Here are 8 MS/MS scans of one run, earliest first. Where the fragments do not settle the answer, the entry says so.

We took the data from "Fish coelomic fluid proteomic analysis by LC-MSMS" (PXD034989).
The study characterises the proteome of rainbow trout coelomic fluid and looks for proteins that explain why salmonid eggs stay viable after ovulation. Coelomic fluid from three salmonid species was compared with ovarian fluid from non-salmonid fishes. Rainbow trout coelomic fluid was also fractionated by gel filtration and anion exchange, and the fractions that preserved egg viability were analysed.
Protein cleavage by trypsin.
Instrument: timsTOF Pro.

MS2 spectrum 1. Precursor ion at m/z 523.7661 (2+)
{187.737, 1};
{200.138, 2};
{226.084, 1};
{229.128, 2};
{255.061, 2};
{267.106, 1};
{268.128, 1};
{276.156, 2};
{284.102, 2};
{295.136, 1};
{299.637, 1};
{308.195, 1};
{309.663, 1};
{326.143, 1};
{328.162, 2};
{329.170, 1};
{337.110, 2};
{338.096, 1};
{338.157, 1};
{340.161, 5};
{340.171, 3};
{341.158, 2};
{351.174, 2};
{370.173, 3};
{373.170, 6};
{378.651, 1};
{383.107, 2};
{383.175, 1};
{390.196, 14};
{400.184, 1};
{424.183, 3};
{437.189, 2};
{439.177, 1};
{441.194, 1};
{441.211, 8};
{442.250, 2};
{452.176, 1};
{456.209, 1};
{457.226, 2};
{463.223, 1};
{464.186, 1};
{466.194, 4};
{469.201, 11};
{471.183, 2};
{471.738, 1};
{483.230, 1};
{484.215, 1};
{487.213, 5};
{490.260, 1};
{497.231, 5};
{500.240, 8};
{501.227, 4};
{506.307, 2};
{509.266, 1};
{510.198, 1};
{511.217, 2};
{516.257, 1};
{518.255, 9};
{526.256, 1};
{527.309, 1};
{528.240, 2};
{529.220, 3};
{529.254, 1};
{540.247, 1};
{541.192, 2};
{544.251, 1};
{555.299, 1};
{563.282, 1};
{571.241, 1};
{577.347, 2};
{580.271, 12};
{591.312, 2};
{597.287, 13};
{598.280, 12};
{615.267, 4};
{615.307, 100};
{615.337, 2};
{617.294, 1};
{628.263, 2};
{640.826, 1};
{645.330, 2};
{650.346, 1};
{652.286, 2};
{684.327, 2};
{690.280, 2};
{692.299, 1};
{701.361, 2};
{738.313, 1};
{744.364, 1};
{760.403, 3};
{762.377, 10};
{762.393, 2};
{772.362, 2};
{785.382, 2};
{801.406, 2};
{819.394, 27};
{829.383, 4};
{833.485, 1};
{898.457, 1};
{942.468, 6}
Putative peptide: NIGFPQNEK, 98%
Precursor neutral mass: 1045.518 Da
Assigned peaks:
- a2, 200.138
- b3-NH3, 268.128
- y2, 276.156
- internal PQN, 340.161
- y3-NH3, 373.170
- y3, 390.196
- internal PQNE, 469.201
- y4-H2O, 500.240
- y4-NH3, 501.227
- y4, 518.255
- y5-NH3, 598.280
- y5, 615.307
- y6-H2O, 744.364
- y6, 762.377
- y7, 819.394

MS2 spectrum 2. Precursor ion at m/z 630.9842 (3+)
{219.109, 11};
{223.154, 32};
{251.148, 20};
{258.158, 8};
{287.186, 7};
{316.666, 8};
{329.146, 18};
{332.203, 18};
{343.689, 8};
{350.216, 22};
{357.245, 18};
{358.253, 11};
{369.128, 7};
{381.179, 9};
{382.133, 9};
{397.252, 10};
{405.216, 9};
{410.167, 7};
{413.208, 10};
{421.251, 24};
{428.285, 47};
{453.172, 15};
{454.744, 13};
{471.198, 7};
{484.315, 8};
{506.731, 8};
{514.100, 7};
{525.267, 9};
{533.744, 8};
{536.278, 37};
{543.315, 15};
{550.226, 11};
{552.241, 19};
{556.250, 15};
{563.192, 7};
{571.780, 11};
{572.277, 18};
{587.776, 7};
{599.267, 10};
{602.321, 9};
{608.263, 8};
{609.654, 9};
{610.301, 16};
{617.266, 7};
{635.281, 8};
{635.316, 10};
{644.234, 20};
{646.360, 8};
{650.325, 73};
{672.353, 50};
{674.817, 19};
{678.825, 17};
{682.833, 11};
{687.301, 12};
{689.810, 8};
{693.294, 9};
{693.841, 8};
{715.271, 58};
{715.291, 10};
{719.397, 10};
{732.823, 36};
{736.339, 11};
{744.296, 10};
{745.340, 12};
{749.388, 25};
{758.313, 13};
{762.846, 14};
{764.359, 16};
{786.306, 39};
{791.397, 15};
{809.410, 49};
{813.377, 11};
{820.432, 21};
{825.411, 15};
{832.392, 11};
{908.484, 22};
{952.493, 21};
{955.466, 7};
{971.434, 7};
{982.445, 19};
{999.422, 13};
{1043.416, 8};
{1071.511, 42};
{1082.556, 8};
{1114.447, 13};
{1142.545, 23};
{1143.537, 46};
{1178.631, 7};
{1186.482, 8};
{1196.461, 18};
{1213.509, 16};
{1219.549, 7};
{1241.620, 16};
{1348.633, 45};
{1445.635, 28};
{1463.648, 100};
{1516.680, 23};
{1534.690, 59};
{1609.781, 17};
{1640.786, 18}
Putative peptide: unassigned
Precursor neutral mass: 1889.931 Da

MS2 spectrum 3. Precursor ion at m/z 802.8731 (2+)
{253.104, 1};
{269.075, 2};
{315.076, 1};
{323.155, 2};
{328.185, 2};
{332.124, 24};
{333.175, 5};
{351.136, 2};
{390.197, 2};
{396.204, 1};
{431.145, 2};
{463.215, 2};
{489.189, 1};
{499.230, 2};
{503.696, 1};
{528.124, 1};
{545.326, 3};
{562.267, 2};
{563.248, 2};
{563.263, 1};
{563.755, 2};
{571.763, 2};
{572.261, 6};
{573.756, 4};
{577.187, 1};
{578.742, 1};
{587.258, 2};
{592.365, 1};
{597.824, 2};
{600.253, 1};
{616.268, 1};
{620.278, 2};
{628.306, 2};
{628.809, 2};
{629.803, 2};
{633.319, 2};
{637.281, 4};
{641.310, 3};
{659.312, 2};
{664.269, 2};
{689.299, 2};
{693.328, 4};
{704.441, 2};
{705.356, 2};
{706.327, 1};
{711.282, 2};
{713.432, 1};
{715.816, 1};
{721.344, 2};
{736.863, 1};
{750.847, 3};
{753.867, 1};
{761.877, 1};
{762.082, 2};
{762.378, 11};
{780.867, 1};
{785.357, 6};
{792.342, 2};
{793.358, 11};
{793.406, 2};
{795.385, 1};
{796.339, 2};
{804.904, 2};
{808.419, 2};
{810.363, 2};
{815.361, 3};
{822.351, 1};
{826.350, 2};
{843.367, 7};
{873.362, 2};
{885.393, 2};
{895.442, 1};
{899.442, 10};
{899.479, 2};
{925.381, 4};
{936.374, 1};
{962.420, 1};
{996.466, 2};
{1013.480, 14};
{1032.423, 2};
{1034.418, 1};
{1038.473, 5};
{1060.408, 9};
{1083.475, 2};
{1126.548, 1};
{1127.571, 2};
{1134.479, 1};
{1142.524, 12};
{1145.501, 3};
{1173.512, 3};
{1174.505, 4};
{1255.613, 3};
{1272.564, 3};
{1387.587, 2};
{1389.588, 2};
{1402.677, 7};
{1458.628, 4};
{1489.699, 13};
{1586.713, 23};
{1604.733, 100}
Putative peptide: DIVEAGNWQC(+57.02)VGEK, 20% or QNSQNSRERDGDAK, 15% or none of these, 65%
The evidence is split between these peptides.
Precursor neutral mass: 1603.732 Da
Assigned peaks, assuming the first:
- b3, 328.185
- y3, 333.175
- b8, 885.393
- b9, 1013.480
- a10, 1145.501
- b10, 1173.512
- b11, 1272.564
- b13, 1458.628
- y13, 1489.699
- precursor, 1604.733

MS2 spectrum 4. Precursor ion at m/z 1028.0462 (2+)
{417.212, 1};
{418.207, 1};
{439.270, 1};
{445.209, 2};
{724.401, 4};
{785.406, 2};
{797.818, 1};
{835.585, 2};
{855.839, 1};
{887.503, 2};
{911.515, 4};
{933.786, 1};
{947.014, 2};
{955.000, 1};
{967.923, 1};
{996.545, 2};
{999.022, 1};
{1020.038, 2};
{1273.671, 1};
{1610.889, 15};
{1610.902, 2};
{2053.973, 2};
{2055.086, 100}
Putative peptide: M(+15.99)SPIPQIYVASKPPSAPQK, 60% or none of these, 40%
Precursor neutral mass: 2054.078 Da
Assigned peaks:
- b4, 445.209
- y7, 724.401
- b18²⁺, 955.000
- y15, 1610.889
- precursor, 2055.086

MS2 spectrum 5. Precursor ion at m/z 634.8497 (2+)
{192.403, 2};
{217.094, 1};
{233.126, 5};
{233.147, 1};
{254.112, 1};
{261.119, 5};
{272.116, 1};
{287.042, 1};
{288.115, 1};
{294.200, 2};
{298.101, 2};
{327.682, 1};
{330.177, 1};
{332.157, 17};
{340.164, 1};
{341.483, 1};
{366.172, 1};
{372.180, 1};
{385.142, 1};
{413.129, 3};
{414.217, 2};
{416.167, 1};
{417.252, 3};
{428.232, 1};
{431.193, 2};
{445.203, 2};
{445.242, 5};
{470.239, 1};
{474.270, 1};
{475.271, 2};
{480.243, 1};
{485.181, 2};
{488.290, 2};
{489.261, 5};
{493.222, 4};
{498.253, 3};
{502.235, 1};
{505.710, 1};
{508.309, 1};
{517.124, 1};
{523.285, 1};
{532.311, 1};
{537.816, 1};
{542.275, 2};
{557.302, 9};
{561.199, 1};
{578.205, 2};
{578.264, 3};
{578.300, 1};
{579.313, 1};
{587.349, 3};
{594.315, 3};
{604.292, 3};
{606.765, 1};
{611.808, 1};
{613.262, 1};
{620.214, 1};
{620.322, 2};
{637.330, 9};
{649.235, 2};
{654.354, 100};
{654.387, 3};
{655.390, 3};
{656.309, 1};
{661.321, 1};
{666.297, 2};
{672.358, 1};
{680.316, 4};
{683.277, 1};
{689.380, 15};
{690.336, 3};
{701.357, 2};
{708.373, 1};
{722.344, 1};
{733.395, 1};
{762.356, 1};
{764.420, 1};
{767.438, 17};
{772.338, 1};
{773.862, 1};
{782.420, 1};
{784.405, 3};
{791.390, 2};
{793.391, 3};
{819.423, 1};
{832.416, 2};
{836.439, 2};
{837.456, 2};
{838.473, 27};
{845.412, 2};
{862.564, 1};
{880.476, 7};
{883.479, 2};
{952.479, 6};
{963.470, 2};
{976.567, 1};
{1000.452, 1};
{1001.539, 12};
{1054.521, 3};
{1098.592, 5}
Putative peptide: GIPYAIPPVGER, 95%
Precursor neutral mass: 1267.685 Da
Assigned peaks:
- y6²⁺, 327.682
- internal PYA, 332.157
- internal IPYA, 445.242
- internal PPVGE, 480.243
- y5, 557.302
- y6-NH3, 637.330
- y6, 654.354
- y7, 767.438
- y8, 838.473
- y9, 1001.539
- y10, 1098.592

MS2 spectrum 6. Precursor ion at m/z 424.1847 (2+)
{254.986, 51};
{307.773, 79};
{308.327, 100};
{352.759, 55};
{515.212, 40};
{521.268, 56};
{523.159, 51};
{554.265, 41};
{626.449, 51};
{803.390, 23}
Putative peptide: SAFTFSMG, 45% or none of these, 55%
Precursor neutral mass: 846.355 Da
Assigned peaks:
- b5, 554.265

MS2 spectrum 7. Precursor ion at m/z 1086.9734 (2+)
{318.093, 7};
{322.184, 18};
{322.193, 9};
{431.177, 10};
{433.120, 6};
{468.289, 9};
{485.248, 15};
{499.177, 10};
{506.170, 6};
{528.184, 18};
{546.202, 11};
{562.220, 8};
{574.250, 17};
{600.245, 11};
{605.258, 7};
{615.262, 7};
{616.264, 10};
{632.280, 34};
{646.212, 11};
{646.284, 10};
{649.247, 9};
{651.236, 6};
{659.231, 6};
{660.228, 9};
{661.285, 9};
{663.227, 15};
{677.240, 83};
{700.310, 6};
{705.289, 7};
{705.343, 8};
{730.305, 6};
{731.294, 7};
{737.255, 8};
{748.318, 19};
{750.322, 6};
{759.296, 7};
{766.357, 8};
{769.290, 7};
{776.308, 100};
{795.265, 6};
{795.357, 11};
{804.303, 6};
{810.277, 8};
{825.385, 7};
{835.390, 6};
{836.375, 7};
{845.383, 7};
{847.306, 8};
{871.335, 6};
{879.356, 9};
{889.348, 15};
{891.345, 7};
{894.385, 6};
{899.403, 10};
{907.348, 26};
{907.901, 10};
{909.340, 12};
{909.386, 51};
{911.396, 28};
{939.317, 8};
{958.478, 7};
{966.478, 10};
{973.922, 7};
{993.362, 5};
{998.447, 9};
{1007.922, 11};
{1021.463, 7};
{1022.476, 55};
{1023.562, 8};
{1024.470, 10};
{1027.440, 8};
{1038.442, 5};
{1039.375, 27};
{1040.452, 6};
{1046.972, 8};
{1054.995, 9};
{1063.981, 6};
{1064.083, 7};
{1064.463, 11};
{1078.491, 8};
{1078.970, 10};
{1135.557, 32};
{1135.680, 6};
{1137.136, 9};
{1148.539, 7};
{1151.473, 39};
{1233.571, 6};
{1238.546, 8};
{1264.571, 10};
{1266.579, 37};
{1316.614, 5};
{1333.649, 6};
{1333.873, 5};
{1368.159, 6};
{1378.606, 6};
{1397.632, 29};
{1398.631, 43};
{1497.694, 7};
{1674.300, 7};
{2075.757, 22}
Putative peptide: DLDSDMVMMLINYM(+15.99)YFR, 99%
Precursor neutral mass: 2171.932 Da
Assigned peaks:
- internal DSD, 318.093
- y2, 322.184
- b4, 431.177
- y3, 485.248
- b5-H2O, 528.184
- b5, 546.202
- y4-NH3, 615.262
- y4, 632.280
- a6, 649.247
- b6-H2O, 659.231
- b6, 677.240
- a7, 748.318
- b7, 776.308
- y5, 795.357
- a8, 879.356
- b8-H2O, 889.348
- b8, 907.348
- y6, 909.386
- y7-CH4SO, 958.478
- y7, 1022.476
- y8, 1135.557
- b10, 1151.473
- b11, 1264.571
- y9, 1266.579
- b12, 1378.606
- y10, 1397.632
- y10 M+1, 1398.631

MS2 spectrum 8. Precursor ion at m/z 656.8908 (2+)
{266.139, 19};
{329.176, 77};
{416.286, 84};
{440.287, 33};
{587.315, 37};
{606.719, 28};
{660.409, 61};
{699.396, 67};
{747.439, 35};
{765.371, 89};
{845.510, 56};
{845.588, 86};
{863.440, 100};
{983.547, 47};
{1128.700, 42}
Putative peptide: no peptide assigned
Precursor neutral mass: 1311.767 Da